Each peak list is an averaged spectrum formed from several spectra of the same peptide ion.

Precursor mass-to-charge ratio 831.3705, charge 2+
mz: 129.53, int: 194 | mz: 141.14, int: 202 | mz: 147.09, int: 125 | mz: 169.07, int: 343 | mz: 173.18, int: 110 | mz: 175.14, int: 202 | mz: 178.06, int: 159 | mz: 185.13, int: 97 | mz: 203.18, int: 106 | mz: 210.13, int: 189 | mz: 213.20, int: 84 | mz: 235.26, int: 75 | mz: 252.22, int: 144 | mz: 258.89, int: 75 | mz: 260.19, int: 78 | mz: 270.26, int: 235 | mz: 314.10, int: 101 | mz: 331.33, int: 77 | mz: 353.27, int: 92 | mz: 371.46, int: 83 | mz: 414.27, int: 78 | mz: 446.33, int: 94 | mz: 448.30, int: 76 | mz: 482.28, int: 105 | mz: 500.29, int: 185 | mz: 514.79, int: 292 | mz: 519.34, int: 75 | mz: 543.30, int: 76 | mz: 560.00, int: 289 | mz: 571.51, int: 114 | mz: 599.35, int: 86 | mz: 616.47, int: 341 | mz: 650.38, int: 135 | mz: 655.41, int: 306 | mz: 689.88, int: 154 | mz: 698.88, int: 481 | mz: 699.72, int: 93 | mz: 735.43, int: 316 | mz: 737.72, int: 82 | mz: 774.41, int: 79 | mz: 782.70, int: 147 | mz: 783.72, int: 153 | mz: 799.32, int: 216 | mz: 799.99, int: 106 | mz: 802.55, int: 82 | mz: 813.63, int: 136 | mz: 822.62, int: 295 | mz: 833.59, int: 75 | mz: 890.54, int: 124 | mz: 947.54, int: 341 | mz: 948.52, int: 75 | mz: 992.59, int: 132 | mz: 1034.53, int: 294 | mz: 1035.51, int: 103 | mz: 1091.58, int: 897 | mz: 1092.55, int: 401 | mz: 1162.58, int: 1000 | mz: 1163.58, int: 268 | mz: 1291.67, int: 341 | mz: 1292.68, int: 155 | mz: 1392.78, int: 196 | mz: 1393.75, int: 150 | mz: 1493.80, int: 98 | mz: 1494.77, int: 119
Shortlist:
1. PATTEAGSGGGC[Carbamidomethyl]PASWR (99%)
Modified residues: carbamidomethylation on C12
Fragment matches: a2 at 141.14, b2 at 169.07, y1 at 175.14, b3-18 at 252.22, b3 at 270.26, b4-18 at 353.27, y3 at 448.30, b5-18 at 482.28, b5 at 500.29, y4 at 519.34, a6 at 543.30, b6 at 571.51, y5-17 at 599.35, y5 at 616.47, p-18(2+) at 822.62, y7 at 833.59, y8 at 890.54, y9 at 947.54, y9 13C at 948.52, y10 at 1034.53, y10 13C at 1035.51, y11 at 1091.58, y11 13C at 1092.55, y12 at 1162.58, y12 13C at 1163.58, y13 at 1291.67, y13 13C at 1292.68, y14 at 1392.78, y14 13C at 1393.75, y15 at 1493.80

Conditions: The sample originates from Zea mays. Fragmented by HCD. Fragments were measured at unit resolution, so match them within 0.5 m/z.